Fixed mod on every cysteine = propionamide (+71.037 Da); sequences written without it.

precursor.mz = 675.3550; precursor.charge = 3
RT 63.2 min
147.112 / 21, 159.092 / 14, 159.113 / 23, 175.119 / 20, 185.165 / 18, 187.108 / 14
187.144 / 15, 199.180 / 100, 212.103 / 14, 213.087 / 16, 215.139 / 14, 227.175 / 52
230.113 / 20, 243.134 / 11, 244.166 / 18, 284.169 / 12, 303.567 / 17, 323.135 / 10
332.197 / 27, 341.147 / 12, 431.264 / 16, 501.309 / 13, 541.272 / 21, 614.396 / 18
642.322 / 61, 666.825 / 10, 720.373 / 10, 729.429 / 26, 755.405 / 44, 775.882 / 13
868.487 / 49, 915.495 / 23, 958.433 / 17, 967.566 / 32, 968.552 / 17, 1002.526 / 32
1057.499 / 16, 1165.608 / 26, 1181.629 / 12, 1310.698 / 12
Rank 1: LLETQEEDVVLLTAGEHK (firm)
Theoretical neutral mass: 2023.0474 Da
Protein: Aspartate--tRNA ligase, mitochondrial (DARS2, A6QPU5)
Protein positions: 426-443
Species: Bos taurus
Neutral mass: 2023.043 Da
Marked peaks: 147.112 y1, 187.144 int LT-CO, 199.180 a2, 212.103 int TQ-H2O, 215.139 int LT, 227.175 b2, 230.113 int TQ, 243.134 int LE, 284.169 y2, 541.272 y5, 642.322 y6, 720.373 y13++, 755.405 y7, 775.882 y14-NH3++, 868.487 y8, 958.433 b8, 967.566 y9, 1057.499 b9, 1310.698 y12

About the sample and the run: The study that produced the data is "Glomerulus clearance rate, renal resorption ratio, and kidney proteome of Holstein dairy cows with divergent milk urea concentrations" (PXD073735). The sample was obtained from Bos taurus. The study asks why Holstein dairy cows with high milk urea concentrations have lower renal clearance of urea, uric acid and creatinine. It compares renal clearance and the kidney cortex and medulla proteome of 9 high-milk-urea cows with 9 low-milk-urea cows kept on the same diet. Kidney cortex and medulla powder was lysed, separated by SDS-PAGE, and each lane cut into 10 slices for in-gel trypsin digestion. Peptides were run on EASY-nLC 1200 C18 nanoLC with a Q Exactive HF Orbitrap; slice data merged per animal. Recorded for this sample: strain: German Holstein; material: kidney cortex and medulla; medium: total mixed ration, 15% crude protein. The digest was prepared with trypsin. The spectra were recorded on Q Exactive HF.